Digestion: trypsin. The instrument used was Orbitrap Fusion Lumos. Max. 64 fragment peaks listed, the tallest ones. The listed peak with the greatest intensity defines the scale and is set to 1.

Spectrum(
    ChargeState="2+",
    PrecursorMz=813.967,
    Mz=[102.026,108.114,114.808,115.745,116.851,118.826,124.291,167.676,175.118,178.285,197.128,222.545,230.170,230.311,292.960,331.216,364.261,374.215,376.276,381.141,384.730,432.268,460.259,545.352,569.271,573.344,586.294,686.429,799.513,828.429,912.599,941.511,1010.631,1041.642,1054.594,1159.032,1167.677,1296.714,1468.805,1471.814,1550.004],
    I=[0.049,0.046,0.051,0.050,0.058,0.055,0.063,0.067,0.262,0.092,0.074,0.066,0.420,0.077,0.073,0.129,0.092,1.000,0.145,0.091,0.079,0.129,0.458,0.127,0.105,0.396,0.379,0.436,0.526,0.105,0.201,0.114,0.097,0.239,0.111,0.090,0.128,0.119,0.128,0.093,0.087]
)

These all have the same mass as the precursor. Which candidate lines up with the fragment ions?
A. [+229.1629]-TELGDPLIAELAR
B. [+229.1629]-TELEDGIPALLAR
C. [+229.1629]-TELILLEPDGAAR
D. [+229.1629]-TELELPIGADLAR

C, i.e. [+229.1629]-TELILLEPDGAAR. Match counts for b and y ions: 7 for A, 7 for B, 15 for C and 7 for D.

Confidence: near certain, 99%
Matched peaks:
* 175.118 = y1
* 230.170 = whole tag
* 331.216 = b1
* 374.215 = y4
* 432.268 = a2
* 460.259 = b2
* 545.352 = a3
* 569.271 = y6-17
* 573.344 = b3
* 586.294 = y6
* 686.429 = b4
* 799.513 = b5
* 828.429 = y8
* 912.599 = b6
* 941.511 = y9
* 1041.642 = b7
* 1054.594 = y10
* 1167.677 = y11
* 1296.714 = y12